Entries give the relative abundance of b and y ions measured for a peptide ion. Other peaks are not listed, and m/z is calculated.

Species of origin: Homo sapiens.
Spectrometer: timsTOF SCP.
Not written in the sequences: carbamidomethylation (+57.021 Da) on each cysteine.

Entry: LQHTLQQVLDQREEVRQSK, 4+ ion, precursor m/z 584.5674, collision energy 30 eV
- (242.150 0.329) [b2]
- (297.174 0.390) [b5++]
- (361.203 0.301) [b6++]
- (379.209 0.418) [b3]
- (425.233 0.458) [b7++]
- (480.257 0.337) [b4]
- (580.313 1.000) [y9++]
- (593.341 0.422) [b5]
- (617.373 0.494) [y5]
- (637.826 0.241) [y10++]
- (694.368 0.687) [y11++]
- (721.399 0.390) [b6]
- (743.902 0.655) [y12++]
- (746.416 0.269) [y6]
- (807.932 0.743) [y13++]
- (849.458 0.221) [b7]
- (875.458 0.333) [y7]
- (979.027 0.394) [y16++]

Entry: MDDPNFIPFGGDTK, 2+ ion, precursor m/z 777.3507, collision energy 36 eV
- (248.160 0.129) [y2]
- (362.102 0.449) [b3]
- (363.187 0.224) [y3]
- (459.154 0.206) [b4]
- (477.230 0.234) [y5]
- (573.197 0.272) [b5]
- (624.299 0.150) [y6]
- (720.266 0.141) [b6]
- (721.352 1.000) [y7]
- (833.350 0.340) [b7]
- (834.436 0.172) [y8]
- (981.504 0.209) [y9]
- (1095.547 0.215) [y10]
- (1192.600 0.211) [y11]
- (1422.654 0.095) [y13]

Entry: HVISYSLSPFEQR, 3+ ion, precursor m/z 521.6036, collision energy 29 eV
- (237.135 0.066) [b2]
- (303.178 0.281) [y2]
- (338.674 0.573) [y5++]
- (350.219 1.000) [b3]
- (382.190 0.507) [y6++]
- (432.220 0.383) [y3]
- (437.251 0.237) [b4]
- (444.235 0.077) [b8++]
- (579.289 0.701) [y4]
- (600.314 0.361) [b5]
- (676.341 0.839) [y5]
- (687.346 0.215) [b6]
- (763.373 0.500) [y6]
- (800.430 0.281) [b7]
- (876.457 0.303) [y7]
- (887.462 0.339) [b8]

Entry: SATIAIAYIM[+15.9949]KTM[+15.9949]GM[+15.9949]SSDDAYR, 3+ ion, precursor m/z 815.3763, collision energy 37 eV
- (373.208 0.635) [b4]
- (444.245 1.000) [b5]
- (524.246 0.323) [y4]
- (628.366 0.466) [b7]
- (697.290 0.460) [y12++]
- (726.305 0.439) [y6]
- (816.396 0.635) [b15++]
- (908.881 0.534) [y15++]
- (1000.942 0.714) [y17++]
- (1036.460 0.222) [y18++]
- (1179.045 0.381) [y21++]

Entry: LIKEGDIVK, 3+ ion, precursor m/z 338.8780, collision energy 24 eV
- (246.181 0.739) [y2]
- (359.265 0.513) [y3]
- (474.292 0.852) [y4]
- (531.314 0.330) [y5]
- (656.361 0.565) [b6]
- (660.356 1.000) [y6]
- (788.451 0.765) [y7]

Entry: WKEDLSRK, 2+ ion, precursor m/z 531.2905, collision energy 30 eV
- (315.182 0.179) [b2]
- (390.246 0.314) [y3]
- (444.224 0.255) [b3]
- (503.330 0.223) [y4]
- (559.251 0.061) [b4]
- (618.357 0.306) [y5]
- (672.335 0.103) [b5]
- (747.400 1.000) [y6]
- (759.367 0.252) [b6]
- (875.495 0.333) [y7]

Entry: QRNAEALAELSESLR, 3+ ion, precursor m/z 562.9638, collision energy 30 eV
- (335.667 0.687) [b6++]
- (375.235 0.533) [y3]
- (417.222 0.118) [y7++]
- (427.728 0.870) [b8++]
- (470.247 0.586) [b4]
- (492.249 0.816) [b9++]
- (504.278 0.432) [y4]
- (591.310 0.515) [y5]
- (592.307 0.627) [b11++]
- (599.290 0.438) [b5]
- (670.327 0.888) [b6]
- (704.394 1.000) [y6]
- (756.886 0.544) [b14++]
- (783.411 0.379) [b7]
- (833.436 0.426) [y7]
- (904.473 0.249) [y8]
- (983.490 0.201) [b9]

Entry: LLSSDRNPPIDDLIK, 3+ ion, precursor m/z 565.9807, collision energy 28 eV
- (227.175 0.554) [b2]
- (373.281 0.383) [y3]
- (442.235 0.646) [b8++]
- (455.766 0.633) [y8++]
- (488.308 0.375) [y4]
- (490.762 0.200) [b9++]
- (590.838 0.483) [y10++]
- (603.335 0.121) [y5]
- (648.351 0.617) [y11++]
- (662.331 0.454) [b12++]
- (691.867 0.396) [y12++]
- (716.419 0.250) [y6]
- (735.383 1.000) [y13++]
- (786.410 0.317) [b7]
- (791.925 0.504) [y14++]
- (813.472 0.317) [y7]
- (910.524 0.358) [y8]
- (1024.567 0.283) [y9]
- (1323.654 0.133) [b12]
- (1436.738 0.375) [b13]

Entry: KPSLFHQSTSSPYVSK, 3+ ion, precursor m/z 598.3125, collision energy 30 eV
- (234.145 0.737) [y2]
- (333.213 0.609) [y3]
- (355.703 0.834) [b6++]
- (419.732 0.564) [b7++]
- (426.271 0.459) [b4]
- (434.724 0.662) [y8++]
- (463.248 1.000) [b8++]
- (513.772 0.767) [b9++]
- (542.269 0.729) [y10++]
- (573.340 0.579) [b5]
- (593.329 0.526) [y5]
- (600.804 0.714) [b11++]
- (610.799 0.887) [y11++]
- (680.361 0.617) [y6]
- (684.333 0.617) [y12++]
- (710.398 0.263) [b6]
- (730.862 0.895) [b13++]
- (767.393 0.301) [y7]
- (780.396 0.391) [b14++]
- (784.391 0.993) [y14++]
- (832.918 0.526) [y15++]
- (868.441 0.376) [y8]
- (955.473 0.571) [y9]
- (1083.532 0.684) [y10]
- (1220.591 0.376) [y11]

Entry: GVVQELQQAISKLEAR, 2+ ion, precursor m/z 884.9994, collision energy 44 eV
- (375.199 0.478) [y3]
- (384.224 0.296) [b4]
- (488.283 0.325) [y4]
- (513.267 1.000) [b5]
- (616.378 0.163) [y5]
- (626.351 0.414) [b6]
- (703.410 0.409) [y6]
- (754.409 0.236) [b7]
- (816.494 0.271) [y7]
- (882.468 0.128) [b8]
- (887.531 0.428) [y8]
- (953.505 0.103) [b9]
- (1015.589 0.468) [y9]
- (1143.648 0.192) [y10]
- (1385.775 0.301) [y12]

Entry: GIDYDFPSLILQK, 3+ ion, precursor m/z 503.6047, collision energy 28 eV
- (388.255 0.600) [y3]
- (399.758 1.000) [y7++]
- (501.340 0.486) [y4]
- (701.456 0.521) [y6]
- (798.508 0.600) [y7]

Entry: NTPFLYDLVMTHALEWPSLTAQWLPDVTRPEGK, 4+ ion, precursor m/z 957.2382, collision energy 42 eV
- (460.219 0.803) [b4]
- (499.767 0.436) [y9++]
- (649.349 1.000) [y11++]
- (855.962 0.308) [y15++]
- (966.472 0.325) [b16++]
- (998.527 0.684) [y9]
- (1111.611 0.231) [y10]

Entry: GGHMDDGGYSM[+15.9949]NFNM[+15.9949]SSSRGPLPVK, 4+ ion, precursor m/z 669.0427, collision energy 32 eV
- (343.234 0.473) [y3]
- (610.392 0.351) [y6]
- (613.203 0.565) [b6]
- (644.838 0.237) [y12++]
- (718.372 0.573) [y13++]
- (727.246 0.412) [b8]
- (775.393 1.000) [y14++]
- (848.911 0.664) [y15++]
- (890.310 0.855) [b9]
- (1214.491 0.366) [b23++]